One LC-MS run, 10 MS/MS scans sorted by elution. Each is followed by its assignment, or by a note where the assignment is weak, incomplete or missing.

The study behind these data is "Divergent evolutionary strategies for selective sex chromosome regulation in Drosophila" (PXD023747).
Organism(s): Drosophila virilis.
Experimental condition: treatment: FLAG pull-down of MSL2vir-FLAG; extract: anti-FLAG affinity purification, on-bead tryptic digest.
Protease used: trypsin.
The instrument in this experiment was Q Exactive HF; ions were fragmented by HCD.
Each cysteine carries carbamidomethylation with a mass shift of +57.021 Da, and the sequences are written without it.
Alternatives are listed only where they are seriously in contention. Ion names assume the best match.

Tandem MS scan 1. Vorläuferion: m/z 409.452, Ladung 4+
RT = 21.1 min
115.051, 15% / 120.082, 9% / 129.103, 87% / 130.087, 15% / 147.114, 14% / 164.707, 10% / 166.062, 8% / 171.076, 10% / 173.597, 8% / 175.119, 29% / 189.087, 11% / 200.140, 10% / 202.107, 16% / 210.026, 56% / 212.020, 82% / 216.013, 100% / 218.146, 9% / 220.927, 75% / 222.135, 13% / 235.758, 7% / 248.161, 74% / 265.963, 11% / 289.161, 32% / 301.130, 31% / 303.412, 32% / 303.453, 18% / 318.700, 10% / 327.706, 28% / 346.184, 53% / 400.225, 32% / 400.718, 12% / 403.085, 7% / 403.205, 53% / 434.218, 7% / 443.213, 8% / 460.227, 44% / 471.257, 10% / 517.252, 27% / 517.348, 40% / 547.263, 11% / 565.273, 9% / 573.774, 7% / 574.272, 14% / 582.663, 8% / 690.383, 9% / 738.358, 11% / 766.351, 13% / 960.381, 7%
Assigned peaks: y1-H2O = 129.10, y1-NH3 = 130.09, y1 = 147.11, b2 = 200.14, y2 = 248.16, b4 = 400.23, b5 = 471.26, y11-H2O²⁺ = 573.77, y11-NH3²⁺ = 574.27, y7 = 690.38
What it could be:
* AKEAAESEEGAKADTK [90%]
Molecular formula: C66H111N19O29 | Theoretical neutral mass: 1633.7795 Da | Cleavages seen: 6 of 15 | Stretches of unproven order: A1-K2, E3-A4, E6-E9, G10-D14

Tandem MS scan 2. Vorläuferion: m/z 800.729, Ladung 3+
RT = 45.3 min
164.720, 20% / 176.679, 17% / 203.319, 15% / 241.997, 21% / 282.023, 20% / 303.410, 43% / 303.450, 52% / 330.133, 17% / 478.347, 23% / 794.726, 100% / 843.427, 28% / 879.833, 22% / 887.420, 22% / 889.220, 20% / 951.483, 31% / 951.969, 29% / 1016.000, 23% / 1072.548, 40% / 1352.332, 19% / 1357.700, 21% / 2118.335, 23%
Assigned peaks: p-H2O³⁺ = 794.73, y13²⁺ = 843.43, y15²⁺ = 951.48, y16²⁺ = 1016.00, y17²⁺ = 1072.55
What it could be:
* QQLESEQQVEREQQVEREK [60%]
* another sequence or form [40%]

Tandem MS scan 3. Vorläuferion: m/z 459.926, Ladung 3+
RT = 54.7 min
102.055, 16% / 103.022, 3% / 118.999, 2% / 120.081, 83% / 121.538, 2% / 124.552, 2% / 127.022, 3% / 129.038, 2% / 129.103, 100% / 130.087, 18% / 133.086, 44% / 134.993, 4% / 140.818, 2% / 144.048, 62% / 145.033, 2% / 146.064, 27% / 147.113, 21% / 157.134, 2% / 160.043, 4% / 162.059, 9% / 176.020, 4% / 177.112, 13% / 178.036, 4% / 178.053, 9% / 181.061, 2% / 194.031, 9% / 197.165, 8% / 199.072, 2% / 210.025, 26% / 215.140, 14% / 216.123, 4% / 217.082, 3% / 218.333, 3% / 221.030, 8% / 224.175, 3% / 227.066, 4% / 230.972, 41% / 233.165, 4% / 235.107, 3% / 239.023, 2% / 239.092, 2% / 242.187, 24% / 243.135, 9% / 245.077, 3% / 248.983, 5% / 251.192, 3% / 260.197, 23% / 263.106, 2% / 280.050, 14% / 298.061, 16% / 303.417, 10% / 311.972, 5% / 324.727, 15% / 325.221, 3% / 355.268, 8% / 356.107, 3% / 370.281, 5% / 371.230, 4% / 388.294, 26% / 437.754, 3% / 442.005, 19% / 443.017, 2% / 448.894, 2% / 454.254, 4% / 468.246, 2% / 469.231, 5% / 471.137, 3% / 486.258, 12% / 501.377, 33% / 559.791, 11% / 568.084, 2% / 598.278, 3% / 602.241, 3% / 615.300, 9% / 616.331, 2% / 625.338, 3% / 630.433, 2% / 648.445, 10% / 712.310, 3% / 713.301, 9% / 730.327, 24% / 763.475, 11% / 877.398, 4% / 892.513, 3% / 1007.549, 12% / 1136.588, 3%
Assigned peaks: a1 = 102.06, y1-H2O = 129.10, y1-NH3 = 130.09, y1 = 147.11, b3-H2O²⁺ = 177.11, a2 = 215.14, y2-H2O = 242.19, b2 = 243.14, y2 = 260.20, b3 = 371.23, y7-H2O²⁺ = 437.75, p-NH3³⁺ = 454.25, b4-H2O = 468.25, b4-NH3 = 469.23, b4 = 486.26, b9²⁺ = 559.79, b5-NH3 = 598.28, b5 = 615.30, b10²⁺ = 616.33, y6 = 763.48, y7 = 892.51, y8 = 1007.55
What it could be:
* ELKDEYVLQLK [98%]
Molecular formula: C63H104N14O20 | Theoretical neutral mass: 1376.7551 Da | Cleavages seen: 6 of 10 | Stretches of unproven order: E1-L2, Y6-Q9

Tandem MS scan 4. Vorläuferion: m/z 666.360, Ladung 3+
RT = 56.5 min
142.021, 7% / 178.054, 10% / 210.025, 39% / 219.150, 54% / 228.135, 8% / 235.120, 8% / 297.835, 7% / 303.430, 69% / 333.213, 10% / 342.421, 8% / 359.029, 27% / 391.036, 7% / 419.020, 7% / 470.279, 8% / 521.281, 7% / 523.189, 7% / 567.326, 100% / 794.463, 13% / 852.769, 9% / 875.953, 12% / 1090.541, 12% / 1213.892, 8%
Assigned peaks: a2 = 219.15, internal LN = 228.14, internal PH = 235.12, y3 = 333.21, y4 = 470.28, y5 = 567.33, y7 = 794.46, y18²⁺ = 875.95, b12 = 1090.54
What it could be:
* VFGAMKGAVDGGLNIPHSVK [90%]
Molecular formula: C89H145N25O25S | Theoretical neutral mass: 1996.0564 Da | Cleavages seen: 6 of 19 | Stretches of unproven order: V1-F2, G3-G12, N14-I15, S18-K20

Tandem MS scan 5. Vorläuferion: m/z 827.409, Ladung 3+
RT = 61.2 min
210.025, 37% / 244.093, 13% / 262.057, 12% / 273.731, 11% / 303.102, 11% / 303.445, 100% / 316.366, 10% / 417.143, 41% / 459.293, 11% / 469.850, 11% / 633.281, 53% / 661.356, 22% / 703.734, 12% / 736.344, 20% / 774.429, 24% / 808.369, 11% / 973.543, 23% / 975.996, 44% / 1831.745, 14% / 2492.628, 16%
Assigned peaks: internal EN = 244.09, b2 = 303.10, b3 = 417.14, y4 = 459.29, b10²⁺ = 633.28, y6 = 661.36, y7 = 774.43, y9 = 973.54, y17²⁺ = 976.00
What it could be:
* (ac)-MENIPRTHEDIEAQISDIQAK [90%]
Molecular formula: C104H170N30O38S | Theoretical neutral mass: 2479.2013 Da | Cleavages seen: 8 of 20 | Stretches of unproven order: M1-E2, P5-D10, I11-E12, A13-Q14, S16-D17, I18-K21

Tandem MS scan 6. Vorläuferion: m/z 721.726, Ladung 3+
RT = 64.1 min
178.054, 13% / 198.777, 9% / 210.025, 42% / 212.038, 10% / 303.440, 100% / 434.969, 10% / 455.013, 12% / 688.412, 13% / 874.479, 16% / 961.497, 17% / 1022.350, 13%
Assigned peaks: y6 = 688.41, y8 = 874.48, y9 = 961.50
What it could be:
* KLLHVFETYASGEFPLGVR [60%]
* another sequence or form [40%]

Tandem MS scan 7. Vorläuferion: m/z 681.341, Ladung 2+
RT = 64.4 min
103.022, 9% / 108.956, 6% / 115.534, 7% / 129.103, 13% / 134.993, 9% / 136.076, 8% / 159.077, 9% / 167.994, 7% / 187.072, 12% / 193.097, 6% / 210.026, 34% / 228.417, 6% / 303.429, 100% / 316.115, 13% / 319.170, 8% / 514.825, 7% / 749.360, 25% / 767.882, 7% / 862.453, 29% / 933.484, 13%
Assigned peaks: a2 = 159.08, b2 = 187.07, b3 = 316.12, y3 = 319.17, y7 = 749.36, y8 = 862.45, y9 = 933.48
What it could be:
* DAELAIALMDGSR [99%]
Molecular formula: C56H96N16O21S | Theoretical neutral mass: 1360.6657 Da | Cleavages seen: 6 of 12 | Stretches of unproven order: D1-A2, A7-D10, G11-R13

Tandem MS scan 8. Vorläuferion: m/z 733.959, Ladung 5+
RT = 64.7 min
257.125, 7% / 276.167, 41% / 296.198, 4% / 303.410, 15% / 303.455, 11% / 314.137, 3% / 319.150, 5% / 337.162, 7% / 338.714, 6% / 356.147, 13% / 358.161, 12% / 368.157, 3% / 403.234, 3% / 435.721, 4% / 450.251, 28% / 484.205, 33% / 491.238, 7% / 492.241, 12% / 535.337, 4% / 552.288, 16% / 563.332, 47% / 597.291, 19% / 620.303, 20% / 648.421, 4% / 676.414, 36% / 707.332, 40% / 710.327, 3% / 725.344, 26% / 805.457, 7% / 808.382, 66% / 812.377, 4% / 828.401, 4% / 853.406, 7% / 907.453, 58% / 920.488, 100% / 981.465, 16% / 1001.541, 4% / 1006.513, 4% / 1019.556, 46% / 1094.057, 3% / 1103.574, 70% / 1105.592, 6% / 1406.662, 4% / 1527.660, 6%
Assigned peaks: internal QQ = 257.13, y2 = 276.17, internal PVV = 296.20, internal SEP = 314.14, b3-H2O = 319.15, b3 = 337.16, b6²⁺ = 338.71, internal PEE = 356.15, internal LED = 358.16, b7²⁺ = 403.23, b4 = 450.25, internal PEEQ = 484.21, y4 = 492.24, a5 = 535.34, y10²⁺ = 552.29, b5 = 563.33, internal PEEQL = 597.29, y5 = 620.30, a6 = 648.42, b6 = 676.41, y6 = 707.33, internal PEEQLQ = 725.34, b7 = 805.46, y7 = 808.38, y8 = 907.45, b8 = 920.49, b9-H2O = 1001.54, y9 = 1006.51, b9 = 1019.56, y10 = 1103.57
What it could be:
* HAQLLLEDVPEEQLQQQMESSEPVVTSQTDTR [99%]
Molecular formula: C153H249N43O59S | Theoretical neutral mass: 3664.7526 Da | Cleavages seen: 15 of 31 | Stretches of unproven order: H1-Q3, P10-E22, T29-D30, T31-R32

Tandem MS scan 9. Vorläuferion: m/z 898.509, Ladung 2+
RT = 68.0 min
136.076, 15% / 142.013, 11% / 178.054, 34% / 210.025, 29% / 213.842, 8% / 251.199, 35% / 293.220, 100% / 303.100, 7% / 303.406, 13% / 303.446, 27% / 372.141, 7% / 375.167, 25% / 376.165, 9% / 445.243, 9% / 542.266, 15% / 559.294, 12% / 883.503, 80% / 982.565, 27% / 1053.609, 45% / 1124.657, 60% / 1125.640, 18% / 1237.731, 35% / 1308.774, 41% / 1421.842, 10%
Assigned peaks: Y immonium = 136.08, b3 = 375.17, internal PYLA = 445.24, b5-NH3 = 542.27, b5 = 559.29, y7 = 883.50, y8 = 982.57, y9 = 1053.61, y10 = 1124.66, y11 = 1237.73, y12 = 1308.77, y13 = 1421.84
What it could be:
* NPYLALAAVPLEQQLR [90%]
Molecular formula: C82H134N22O23 | Theoretical neutral mass: 1794.9992 Da | Cleavages seen: 7 of 15 | Stretches of unproven order: N1-Y3, P10-R16

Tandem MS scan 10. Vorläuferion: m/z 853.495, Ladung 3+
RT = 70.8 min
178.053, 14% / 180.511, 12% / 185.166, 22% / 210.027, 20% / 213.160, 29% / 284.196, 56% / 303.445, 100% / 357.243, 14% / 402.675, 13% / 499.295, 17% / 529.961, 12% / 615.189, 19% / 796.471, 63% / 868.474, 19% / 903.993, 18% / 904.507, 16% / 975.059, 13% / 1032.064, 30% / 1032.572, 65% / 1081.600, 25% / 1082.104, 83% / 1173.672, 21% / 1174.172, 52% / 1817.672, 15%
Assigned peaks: a2 = 185.17, b2 = 213.16, b3 = 284.20, y8 = 796.47, y16²⁺ = 868.47, y19²⁺ = 1032.06, y19²⁺ isotope = 1032.57, y20²⁺ = 1081.60, y22²⁺ = 1173.67, y22²⁺ isotope = 1174.17
What it could be:
* LVAIVDVIDQNRVLVDGPLTGVPR [90%]
Molecular formula: C114H196N32O34 | Theoretical neutral mass: 2557.4592 Da | Cleavages seen: 6 of 23 | Stretches of unproven order: L1-V2, D6-I8, D9-D16, G17-R24